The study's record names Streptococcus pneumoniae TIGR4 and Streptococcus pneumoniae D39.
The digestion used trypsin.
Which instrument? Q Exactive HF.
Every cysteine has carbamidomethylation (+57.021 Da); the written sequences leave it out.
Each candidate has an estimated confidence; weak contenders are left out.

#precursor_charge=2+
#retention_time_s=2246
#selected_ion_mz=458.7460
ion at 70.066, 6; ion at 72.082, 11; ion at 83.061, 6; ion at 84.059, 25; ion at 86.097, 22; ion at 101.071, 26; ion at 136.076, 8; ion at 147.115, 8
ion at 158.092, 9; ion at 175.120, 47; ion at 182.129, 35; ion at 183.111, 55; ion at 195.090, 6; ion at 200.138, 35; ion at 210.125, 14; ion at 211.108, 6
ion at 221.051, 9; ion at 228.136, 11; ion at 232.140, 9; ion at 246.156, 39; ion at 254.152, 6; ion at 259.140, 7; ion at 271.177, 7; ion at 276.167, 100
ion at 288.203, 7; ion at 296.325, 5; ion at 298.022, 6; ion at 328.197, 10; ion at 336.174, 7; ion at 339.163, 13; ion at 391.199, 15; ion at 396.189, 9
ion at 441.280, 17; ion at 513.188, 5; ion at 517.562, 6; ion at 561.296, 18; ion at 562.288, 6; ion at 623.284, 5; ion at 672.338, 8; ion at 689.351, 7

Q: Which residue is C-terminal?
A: Arginine, written R.

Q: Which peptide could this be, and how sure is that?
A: QVQGIDTR - confident

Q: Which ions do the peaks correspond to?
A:
276.167: y2
175.120: y1
200.138: a2
101.071: a1
86.097: imm(L/I)
561.296: y5
391.199: y3
210.125: b2-H2O
339.163: b3-NH3
72.082: imm(V)
228.136: b2
328.197: a3
158.092: y1-NH3
396.189: b4-NH3
672.338: y6-NH3
689.351: y6
336.174: y6-H2O++
259.140: y2-NH3
211.108: b2-NH3